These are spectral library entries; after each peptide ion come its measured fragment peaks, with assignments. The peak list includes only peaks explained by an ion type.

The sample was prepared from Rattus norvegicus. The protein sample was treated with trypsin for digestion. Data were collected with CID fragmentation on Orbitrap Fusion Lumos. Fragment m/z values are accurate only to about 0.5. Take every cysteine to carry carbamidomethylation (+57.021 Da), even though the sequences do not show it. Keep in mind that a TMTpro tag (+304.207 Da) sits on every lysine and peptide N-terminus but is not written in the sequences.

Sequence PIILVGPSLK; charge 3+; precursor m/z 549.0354
374.9  63 [y4 2+]
403.4  37 [y5 2+]
420.9  25 [b5 2+]
449.4  38 [b6 2+]
451.4  97 [y1]
452.5  37 [y1 isotope]
532.5  25 [b8-H2O 2+]
543.0  17 [prec-H2O 3+]
564.4  18 [y2]
565.4  6 [y2 isotope]
589.1  100 [b9-H2O 2+]
597.8  22 [b9 2+]
628.5  8 [b3]
741.6  15 [b4]
742.6  9 [b4 isotope]
748.6  17 [y4]
749.5  6 [y4 isotope]
805.5  11 [y5]
840.7  28 [b5]
841.6  10 [b5 isotope]
897.6  33 [b6]
898.6  15 [b6 isotope]
ID confidence: very high